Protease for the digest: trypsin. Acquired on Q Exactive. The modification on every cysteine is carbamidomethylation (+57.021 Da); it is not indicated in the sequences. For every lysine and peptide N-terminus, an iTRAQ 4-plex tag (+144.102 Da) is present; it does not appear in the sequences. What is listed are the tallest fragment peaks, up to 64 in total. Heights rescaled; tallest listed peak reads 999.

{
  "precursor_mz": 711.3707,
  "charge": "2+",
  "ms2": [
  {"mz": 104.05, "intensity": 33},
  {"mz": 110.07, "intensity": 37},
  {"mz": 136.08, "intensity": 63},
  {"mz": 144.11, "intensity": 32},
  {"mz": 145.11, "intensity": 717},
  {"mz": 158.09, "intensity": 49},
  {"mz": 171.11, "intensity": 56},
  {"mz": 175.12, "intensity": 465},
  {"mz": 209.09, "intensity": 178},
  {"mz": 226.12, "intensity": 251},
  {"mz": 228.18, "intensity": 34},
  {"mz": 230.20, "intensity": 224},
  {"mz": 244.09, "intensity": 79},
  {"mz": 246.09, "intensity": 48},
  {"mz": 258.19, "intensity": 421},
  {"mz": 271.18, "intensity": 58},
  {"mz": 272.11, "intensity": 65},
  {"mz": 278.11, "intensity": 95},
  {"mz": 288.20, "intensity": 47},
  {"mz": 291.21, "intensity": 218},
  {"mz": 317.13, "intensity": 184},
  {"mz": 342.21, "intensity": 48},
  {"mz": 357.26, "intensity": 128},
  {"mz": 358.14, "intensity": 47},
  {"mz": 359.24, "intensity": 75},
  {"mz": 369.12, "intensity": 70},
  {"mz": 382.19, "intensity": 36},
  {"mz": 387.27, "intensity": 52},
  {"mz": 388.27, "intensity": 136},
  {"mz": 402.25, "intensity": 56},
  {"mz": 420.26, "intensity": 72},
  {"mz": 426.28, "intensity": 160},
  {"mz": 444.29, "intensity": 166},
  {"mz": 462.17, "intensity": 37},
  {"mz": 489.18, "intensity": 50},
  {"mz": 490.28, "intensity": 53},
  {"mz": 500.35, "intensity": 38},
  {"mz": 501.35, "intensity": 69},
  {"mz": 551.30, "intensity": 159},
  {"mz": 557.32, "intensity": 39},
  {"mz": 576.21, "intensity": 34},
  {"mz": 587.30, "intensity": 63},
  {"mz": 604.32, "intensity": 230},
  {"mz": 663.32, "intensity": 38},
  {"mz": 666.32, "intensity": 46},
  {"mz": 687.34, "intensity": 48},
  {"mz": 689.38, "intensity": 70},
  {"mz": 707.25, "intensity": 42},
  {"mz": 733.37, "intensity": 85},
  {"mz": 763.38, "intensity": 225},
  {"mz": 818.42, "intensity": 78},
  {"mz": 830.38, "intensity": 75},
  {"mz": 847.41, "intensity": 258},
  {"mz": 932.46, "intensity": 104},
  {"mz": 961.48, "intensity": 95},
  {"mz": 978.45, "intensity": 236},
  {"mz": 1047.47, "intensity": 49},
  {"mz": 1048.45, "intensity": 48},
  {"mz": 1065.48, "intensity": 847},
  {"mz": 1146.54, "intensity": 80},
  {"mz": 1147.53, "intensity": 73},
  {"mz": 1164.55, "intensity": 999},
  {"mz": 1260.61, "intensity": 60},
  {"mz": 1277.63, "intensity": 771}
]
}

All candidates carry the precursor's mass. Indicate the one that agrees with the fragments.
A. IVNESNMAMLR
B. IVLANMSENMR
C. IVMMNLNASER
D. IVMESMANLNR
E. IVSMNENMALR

(E)

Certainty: 99%
Ion assignments: 104.05 is imm. M, 145.11 is tag ion, 158.09 is y1-NH3+, 175.12 is y1+, 230.20 is a1+, 244.09 is int NE, 246.09 is int MN, 258.19 is b1+, 271.18 is y2-NH3+, 288.20 is y2+, 317.13 is int NMA, 342.21 is y3-NH3+, 357.26 is b2+, 358.14 is int NEN, 359.24 is y3+, 426.28 is b3-H2O+, 444.29 is b3+, 462.17 is int SMNE, 489.18 is int MNEN, 490.28 is y4+, 557.32 is b4-H2O+, 587.30 is y5-NH3+, 604.32 is y5+, 689.38 is b5+, 733.37 is y6+, 818.42 is b6+, 830.38 is y7-NH3+, 847.41 is y7+, 932.46 is b7+, 978.45 is y8+, 1047.47 is y9-H2O+, 1048.45 is y9-NH3+, 1065.48 is y9+, 1146.54 is y10-H2O+, 1147.53 is y10-NH3+, 1164.55 is y10+